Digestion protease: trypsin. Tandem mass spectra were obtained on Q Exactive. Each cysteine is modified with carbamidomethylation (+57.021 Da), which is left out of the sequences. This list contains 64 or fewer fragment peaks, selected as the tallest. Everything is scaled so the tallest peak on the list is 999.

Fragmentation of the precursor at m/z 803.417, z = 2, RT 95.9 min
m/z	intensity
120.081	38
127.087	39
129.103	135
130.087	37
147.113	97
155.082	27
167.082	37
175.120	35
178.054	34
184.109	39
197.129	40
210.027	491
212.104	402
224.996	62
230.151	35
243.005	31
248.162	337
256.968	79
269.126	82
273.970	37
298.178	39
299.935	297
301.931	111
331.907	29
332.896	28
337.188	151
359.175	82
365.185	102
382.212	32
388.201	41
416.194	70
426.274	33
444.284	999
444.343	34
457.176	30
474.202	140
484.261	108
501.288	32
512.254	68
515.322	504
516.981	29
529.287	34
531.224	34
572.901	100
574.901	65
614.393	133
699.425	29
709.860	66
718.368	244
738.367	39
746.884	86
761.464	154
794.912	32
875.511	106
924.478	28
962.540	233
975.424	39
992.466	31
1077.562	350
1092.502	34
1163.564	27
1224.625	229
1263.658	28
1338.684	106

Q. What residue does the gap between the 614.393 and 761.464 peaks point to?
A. The interval measures 147.071 and matches phenylalanine (F), residue mass 147.068.

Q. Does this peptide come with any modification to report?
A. No, nothing to report.

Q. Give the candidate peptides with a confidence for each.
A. LGPNFDSNFVAPVTK
Assignment confidence: almost certain, 99%

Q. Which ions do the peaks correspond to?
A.
imm(F) 120.081
int. GP-CO 127.087
y1-H2O 129.103
y1-NH3 130.087
y1 147.113
int. GP 155.082
int. PN-CO 184.109
int. PV 197.129
int. PN 212.104
y2-H2O 230.151
y2 248.162
int. GPN 269.126
int. PVT 298.178
int. PNF 359.175
b4-NH3 365.185
b4 382.212
int. GPNF 416.194
y4-H2O 426.274
y4 444.284
int. PNFD 474.202
a5 501.288
b5-NH3 512.254
y5 515.322
b5 529.287
y6 614.393
y13-NH3²⁺ 709.860
y13²⁺ 718.368
y14-NH3²⁺ 738.367
y14²⁺ 746.884
y7 761.464
prec-NH3²⁺ 794.912
y8 875.511
y9 962.540
b9-NH3 975.424
b9 992.466
y10 1077.562
y11 1224.625
y12 1338.684

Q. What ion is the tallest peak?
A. That's y4 at m/z 444.284, in other words the last 4 residues (PVTK), charge 1+.

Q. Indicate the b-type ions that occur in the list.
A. b4, b5 and b9.

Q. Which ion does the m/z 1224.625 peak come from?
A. The peak at m/z 1224.625 is y11: the last 11 residues (FDSNFVAPVTK), charge 1+.

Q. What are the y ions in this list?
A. y1, y2, y4, y5, y6, y7, y8, y9, y10, y11, y12, y13 and y14.